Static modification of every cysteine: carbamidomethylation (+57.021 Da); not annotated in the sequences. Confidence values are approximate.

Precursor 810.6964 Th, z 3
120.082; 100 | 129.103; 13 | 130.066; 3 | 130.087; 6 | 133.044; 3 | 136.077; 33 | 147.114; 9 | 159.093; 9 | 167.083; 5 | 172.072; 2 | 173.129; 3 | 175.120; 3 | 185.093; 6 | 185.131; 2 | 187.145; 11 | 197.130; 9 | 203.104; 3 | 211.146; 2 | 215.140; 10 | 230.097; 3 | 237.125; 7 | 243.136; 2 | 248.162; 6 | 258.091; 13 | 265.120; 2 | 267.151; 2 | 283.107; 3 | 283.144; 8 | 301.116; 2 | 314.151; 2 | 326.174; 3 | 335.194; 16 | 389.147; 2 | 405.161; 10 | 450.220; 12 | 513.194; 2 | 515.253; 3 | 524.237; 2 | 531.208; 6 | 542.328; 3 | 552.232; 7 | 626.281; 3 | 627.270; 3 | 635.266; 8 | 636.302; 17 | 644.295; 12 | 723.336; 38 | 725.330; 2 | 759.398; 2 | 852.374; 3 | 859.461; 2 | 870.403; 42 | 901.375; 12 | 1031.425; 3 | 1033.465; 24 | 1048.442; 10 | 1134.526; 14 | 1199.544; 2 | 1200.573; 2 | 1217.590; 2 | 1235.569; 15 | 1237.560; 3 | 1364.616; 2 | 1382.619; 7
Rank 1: ITEGNEPCFFTTYFSWDSTK
P(correct): 0.99
Mods: only the fixed ones
Chemical formula: C111H152N24O36S
Share of listed intensity explained: 87%
Cleavages seen: 15 of 19
Precursor neutral mass: 2429.067 Da
Peak identities:
120.08 → immonium F
129.10 → y1-H2O
130.09 → y1-NH3
133.04 → immonium C(cam)
136.08 → immonium Y
147.11 → y1
159.09 → y3-H2O^2+
172.07 → int. GN
185.09 → int. TT-H2O
187.15 → a2
197.13 → b2-H2O
203.10 → int. TT
215.14 → b2
230.10 → int. PC-CO
237.13 → int. TY-CO
248.16 → y2
258.09 → int. PC
265.12 → int. TY
283.11 → int. EGN-H2O
301.12 → int. EGN
326.17 → b3-H2O
335.19 → y3
389.15 → int. SWD
405.16 → int. PCF
450.22 → y4
515.25 → b5
552.23 → int. PCFF
626.28 → b6-H2O
627.27 → b6-NH3
636.30 → y5
644.30 → b6
723.34 → y6
870.40 → y7
901.38 → b8
1031.43 → b9-NH3
1033.47 → y8
1048.44 → b9
1134.53 → y9
1235.57 → y10
1364.62 → y11-H2O
1382.62 → y11

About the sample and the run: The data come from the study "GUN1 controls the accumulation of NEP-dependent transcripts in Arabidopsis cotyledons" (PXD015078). The sample analysed here came from Arabidopsis thaliana. Sample conditions: strain: Col-0; genotype: wild type; material: seedlings (cotyledons); treatment: lincomycin; time: 6 days after sowing; extract: soluble protein fraction. The peptides come from proteins digested with trypsin. The instrument used was Q Exactive.